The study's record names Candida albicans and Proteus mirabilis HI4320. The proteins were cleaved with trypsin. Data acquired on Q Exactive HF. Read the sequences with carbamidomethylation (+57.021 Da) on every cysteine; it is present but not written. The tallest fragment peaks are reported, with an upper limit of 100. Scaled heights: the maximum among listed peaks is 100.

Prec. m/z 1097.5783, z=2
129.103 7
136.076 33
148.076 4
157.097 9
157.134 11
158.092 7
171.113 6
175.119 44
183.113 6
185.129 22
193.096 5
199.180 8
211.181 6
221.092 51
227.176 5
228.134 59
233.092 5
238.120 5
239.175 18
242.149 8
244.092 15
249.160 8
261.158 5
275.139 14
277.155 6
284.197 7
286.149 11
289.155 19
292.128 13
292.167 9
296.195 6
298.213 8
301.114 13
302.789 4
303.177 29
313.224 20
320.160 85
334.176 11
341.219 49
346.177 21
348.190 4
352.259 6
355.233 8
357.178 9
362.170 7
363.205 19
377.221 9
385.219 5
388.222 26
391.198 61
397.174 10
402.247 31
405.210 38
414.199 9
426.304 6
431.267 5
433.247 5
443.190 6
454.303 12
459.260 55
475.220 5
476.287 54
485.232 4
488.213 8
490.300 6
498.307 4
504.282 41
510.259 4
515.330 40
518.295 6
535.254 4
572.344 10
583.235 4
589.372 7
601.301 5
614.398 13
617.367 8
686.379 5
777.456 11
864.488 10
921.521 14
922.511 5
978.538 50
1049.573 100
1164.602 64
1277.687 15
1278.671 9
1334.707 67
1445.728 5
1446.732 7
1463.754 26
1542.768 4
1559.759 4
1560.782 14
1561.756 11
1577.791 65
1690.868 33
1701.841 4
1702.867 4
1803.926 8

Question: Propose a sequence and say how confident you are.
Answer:
1. YGVALINEGIDAGGSYVLVQR (very high, 99%)

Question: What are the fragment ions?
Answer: y1 = 175.12 | y2 = 303.18 | y3 = 402.25 | y4 = 515.33 | y5 = 614.40 | y6 = 777.46 | y7 = 864.49 | y8 = 921.52 | y9 = 978.54 | y10 = 1049.57 | y11 = 1164.60 | y12 = 1277.69 | y13 = 1334.71 | y14 = 1463.75 | y15 = 1577.79 | y16 = 1690.87 | b2 = 221.09 | b3 = 320.16 | b4 = 391.20 | b5 = 504.28 | b6 = 617.37 | y1-17 = 158.09 | y2-17 = 286.15 | y3-17 = 385.22 | y4-17 = 498.31 | y14-18 = 1445.73 | y14-17 = 1446.73 | a2 = 193.10 | a3 = 292.17 | a4 = 363.21 | a5 = 476.29 | a6 = 589.37 | int GV-28 = 129.10 | int GV = 157.10 | int AL-28 = 157.13 | int VA = 171.11 | int AL = 185.13 | int LI-28 = 199.18 | int LI = 227.18 | int IN = 228.13 | int NE = 244.09 | int VAL = 284.20 | int ALI = 298.21 | int NEG = 301.11 | int LIN = 341.22 | int INE = 357.18 | int INEG = 414.20 | Y immonium = 136.08